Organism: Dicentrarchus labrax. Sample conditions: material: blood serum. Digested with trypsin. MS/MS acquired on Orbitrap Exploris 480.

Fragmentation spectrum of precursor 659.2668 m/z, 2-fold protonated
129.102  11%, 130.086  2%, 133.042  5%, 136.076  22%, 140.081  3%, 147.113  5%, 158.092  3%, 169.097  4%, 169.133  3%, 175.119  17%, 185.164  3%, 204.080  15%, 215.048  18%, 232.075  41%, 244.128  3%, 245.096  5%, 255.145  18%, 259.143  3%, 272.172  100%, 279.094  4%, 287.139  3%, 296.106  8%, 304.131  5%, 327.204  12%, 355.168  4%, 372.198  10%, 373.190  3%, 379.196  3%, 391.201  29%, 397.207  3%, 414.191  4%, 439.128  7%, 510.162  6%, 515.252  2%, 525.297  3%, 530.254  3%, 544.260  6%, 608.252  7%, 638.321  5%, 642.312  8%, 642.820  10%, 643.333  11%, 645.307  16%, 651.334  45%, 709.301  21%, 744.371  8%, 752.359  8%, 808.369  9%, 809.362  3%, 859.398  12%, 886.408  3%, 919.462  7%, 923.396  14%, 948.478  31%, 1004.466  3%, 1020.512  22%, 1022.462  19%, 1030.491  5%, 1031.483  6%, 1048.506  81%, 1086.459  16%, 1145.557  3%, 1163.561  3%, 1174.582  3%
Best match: AC[Carbamidomethyl]YDVTGC[Carbamidomethyl]PM[Oxidation]K
Certainty: firm, 99%
Other candidates: -
Intensity explained: 36%
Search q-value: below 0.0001
Observed mass: 1316.519 Da
Order not fixed by the main ion series: A1-C2, G7-C8, P9-M10
Ion assignments:
129.102  11% = y1-H2O+, 130.086  2% = y1-NH3+, 133.042  5% = Imm-C(cam), 136.076  22% = Imm-Y, 140.081  3% = none, 147.113  5% = y1+, 158.092  3% = none, 169.097  4% = none, 169.133  3% = none, 175.119  17% = none, 185.164  3% = none, 204.080  15% = a2+, 215.048  18% = none, 232.075  41% = b2+, 244.128  3% = none, 245.096  5% = none, 255.145  18% = none, 259.143  3% = none, 272.172  100% = none, 279.094  4% = none, 287.139  3% = none, 296.106  8% = none, 304.131  5% = none, 327.204  12% = y3-CH4SO+, 355.168  4% = none, 372.198  10% = none, 373.190  3% = y3-H2O+, 379.196  3% = none, 391.201  29% = y3+, 397.207  3% = none, 414.191  4% = none, 439.128  7% = internal C[Carbamidomethyl]YD, 510.162  6% = b4+, 515.252  2% = none, 525.297  3% = none, 530.254  3% = none, 544.260  6% = none, 608.252  7% = y5+, 638.321  5% = none, 642.312  8% = none, 642.820  10% = none, 643.333  11% = none, 645.307  16% = y6-CH4SO+, 651.334  45% = none, 709.301  21% = y6+, 744.371  8% = y7-CH4SO+, 752.359  8% = none, 808.369  9% = y7+, 809.362  3% = none, 859.398  12% = y8-CH4SO+, 886.408  3% = none, 919.462  7% = none, 923.396  14% = y8+, 948.478  31% = none, 1004.466  3% = none, 1020.512  22% = none, 1022.462  19% = y9-CH4SO+, 1030.491  5% = none, 1031.483  6% = none, 1048.506  81% = none, 1086.459  16% = y9+, 1145.557  3% = none, 1163.561  3% = none, 1174.582  3% = none